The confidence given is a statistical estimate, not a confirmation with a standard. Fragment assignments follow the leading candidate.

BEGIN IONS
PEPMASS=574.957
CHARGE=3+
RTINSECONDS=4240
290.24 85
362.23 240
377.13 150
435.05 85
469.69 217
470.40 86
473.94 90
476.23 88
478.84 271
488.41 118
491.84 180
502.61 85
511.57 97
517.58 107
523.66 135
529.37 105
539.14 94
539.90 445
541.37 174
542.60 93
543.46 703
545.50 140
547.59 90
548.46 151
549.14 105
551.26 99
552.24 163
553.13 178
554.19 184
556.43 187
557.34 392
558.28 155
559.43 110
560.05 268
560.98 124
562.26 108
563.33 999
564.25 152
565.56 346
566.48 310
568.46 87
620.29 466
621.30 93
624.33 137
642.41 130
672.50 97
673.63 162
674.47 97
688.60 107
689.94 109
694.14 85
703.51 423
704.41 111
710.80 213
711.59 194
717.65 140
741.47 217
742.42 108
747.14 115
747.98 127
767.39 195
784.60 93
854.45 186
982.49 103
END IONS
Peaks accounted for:
m/z 290.24: y2
m/z 377.13: y3
m/z 478.84: b8++
m/z 491.84: y8++
m/z 541.37: b4 or y9++
m/z 543.46: b9-H2O++
m/z 552.24: b9++
m/z 563.33: y4
m/z 564.25: y4 isotope
m/z 620.29: y5
m/z 621.30: y5 isotope
m/z 642.41: b5
m/z 717.65: b12++
m/z 741.47: b6
m/z 742.42: b6 isotope
m/z 767.39: y6
m/z 854.45: y7
m/z 982.49: y8
Hits:
1. [+57.0215]-RLDVTVQSFGWSDR (0.65)
2. RLD[+57.0215]VTVQSFGWSDR (0.10)
Measured neutral mass: 1721.849 Da

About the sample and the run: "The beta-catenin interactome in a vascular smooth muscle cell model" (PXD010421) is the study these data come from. The sample was sourced from Rattus norvegicus. Conditions of this sample: strain: A10 (ATCC CRL-1476); material: aortic vascular smooth muscle cells; medium: high glucose DMEM with 10% fetal bovine serum; treatment: anti-beta-catenin antibody pull-down; extract: immunoprecipitate eluate. Peptides were produced with trypsin as the protease. Instrument: LTQ Orbitrap Elite; fragmentation: CID. Fragment tolerance: 0.5 m/z.